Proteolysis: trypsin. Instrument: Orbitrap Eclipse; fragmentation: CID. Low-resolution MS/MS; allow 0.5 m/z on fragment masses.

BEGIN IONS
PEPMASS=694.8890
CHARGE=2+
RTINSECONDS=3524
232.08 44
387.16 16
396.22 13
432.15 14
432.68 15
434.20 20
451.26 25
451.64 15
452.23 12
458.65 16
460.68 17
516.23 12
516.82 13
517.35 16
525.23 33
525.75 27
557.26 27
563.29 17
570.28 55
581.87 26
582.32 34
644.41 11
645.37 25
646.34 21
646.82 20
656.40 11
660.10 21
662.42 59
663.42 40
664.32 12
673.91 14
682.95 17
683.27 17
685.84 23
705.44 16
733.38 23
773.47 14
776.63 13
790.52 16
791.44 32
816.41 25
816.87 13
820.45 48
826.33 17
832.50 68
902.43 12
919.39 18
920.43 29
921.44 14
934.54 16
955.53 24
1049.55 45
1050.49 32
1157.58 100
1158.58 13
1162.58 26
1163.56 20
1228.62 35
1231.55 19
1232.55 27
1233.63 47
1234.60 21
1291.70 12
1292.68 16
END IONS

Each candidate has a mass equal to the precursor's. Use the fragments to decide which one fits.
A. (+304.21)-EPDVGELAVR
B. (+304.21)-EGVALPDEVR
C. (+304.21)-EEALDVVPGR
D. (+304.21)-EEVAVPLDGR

(+304.21)-EEVAVPLDGR, choice D. Matched b and y ions by option: 5 for A, 2 for B, 6 for C and 12 for D.

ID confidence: 99%
Labelled peaks:
232.08  y2
434.20  b1
557.26  y5
563.29  b2
644.41  b3-H2O
656.40  y6
662.42  b3
685.84  precursor-H2O++
705.44  a4
733.38  b4
826.33  y8
832.50  b5
955.53  y9
1157.58  b8
1158.58  b8 M+1